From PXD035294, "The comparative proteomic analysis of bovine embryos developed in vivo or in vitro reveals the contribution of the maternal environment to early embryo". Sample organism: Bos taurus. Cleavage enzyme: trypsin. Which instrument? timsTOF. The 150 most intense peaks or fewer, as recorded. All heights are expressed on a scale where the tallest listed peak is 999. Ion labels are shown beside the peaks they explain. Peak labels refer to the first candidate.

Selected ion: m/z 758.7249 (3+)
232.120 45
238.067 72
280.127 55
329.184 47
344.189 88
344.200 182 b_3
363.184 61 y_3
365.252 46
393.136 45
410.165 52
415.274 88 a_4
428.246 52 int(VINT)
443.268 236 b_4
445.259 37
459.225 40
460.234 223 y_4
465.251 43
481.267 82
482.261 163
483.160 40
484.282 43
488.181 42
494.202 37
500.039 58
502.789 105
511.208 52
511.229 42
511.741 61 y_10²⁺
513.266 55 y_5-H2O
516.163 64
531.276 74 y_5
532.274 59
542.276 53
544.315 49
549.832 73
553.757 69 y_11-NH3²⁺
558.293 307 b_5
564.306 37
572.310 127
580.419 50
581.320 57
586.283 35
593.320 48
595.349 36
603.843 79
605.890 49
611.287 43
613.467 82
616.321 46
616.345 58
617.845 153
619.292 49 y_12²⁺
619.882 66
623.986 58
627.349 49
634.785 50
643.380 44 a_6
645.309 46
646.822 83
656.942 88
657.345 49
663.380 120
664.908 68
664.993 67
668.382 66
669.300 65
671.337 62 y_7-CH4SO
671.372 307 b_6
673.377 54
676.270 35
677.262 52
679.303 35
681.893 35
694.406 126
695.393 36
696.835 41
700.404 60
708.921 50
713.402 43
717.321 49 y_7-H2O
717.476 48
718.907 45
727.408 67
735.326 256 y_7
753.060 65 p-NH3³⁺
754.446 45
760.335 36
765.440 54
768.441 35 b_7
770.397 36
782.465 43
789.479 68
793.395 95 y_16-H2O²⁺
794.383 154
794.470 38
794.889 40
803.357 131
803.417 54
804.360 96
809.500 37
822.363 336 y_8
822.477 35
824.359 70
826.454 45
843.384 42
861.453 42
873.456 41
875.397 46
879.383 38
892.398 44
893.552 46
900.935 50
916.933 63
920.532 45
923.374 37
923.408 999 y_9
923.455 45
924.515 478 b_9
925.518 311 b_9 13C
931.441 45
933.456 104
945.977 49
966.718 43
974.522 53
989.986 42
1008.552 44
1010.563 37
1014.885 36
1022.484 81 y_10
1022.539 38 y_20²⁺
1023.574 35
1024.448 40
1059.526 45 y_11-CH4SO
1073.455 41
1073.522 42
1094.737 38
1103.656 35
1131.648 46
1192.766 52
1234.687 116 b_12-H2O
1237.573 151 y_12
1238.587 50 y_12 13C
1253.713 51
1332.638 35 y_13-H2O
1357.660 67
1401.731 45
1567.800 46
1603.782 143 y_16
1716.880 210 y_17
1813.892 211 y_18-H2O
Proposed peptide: MVLVDLPGVINTVTSGM(ox)APDTK, near certain
Mods: oxidation on M17
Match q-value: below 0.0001
From protein: Dynamin-like GTPase OPA1, mitochondrial (OPA1, A0A3Q1LJL3)
Residues: 465-486
Organism: Bos taurus
Residues whose order the peaks leave open: M1-V2, G8-V9, N11-T12, G16-M17, D20-K22